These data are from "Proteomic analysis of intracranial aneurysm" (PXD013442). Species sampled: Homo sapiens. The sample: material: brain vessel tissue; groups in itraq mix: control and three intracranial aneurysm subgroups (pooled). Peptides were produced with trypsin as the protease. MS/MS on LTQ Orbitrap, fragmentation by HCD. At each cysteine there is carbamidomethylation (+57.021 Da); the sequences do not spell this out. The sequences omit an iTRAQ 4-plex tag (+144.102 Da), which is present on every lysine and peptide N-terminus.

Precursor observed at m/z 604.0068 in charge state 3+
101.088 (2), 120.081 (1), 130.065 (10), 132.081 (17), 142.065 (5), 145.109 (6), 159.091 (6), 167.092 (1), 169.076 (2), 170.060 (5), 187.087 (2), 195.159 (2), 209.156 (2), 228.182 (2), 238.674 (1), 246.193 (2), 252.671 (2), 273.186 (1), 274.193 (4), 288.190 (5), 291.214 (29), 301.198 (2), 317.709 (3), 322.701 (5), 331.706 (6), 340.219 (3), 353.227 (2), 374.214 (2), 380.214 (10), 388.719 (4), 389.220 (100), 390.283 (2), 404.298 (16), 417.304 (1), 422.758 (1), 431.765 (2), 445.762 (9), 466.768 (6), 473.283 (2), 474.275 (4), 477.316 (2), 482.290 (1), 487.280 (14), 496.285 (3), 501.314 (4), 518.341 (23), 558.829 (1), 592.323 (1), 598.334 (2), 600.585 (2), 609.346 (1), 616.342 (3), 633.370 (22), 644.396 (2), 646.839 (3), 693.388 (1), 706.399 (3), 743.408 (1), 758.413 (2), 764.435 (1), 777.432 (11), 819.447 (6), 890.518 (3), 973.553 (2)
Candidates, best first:
* KSASDLTWDNLK, probability 0.99
PTMs: only the fixed ones
Mass error: -0.7 ppm
Intensity explained: 73%
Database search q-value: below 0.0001
Protein match: Serotransferrin (TF, P02787)
Residues: 453-464
Taxon: Homo sapiens
Observed mass: 1808.999 Da
Order not fixed by the main ion series: none
Fragment assignments: 145.109 [cleaved tag]; 159.091 [immonium W]; 209.156 [b1 2+]; 252.671 [b2 2+]; 288.190 [b3 2+]; 291.214 [y1]; 322.701 [b4-H2O 2+]; 331.706 [b4 2+]; 380.214 [b5-H2O 2+]; 389.220 [b5 2+]; 404.298 [y2]; 417.304 [b1]; 445.762 [b6 2+]; 487.280 [b7-H2O 2+]; 496.285 [b7 2+]; 501.314 [y3-NH3]; 518.341 [y3]; 598.334 [p-NH3 3+]; 616.342 [y4-NH3]; 633.370 [y4]; 644.396 [b4-H2O]; 646.839 [b9 2+]; 777.432 [b5]; 819.447 [y5]; 890.518 [b6]; 973.553 [b7-H2O]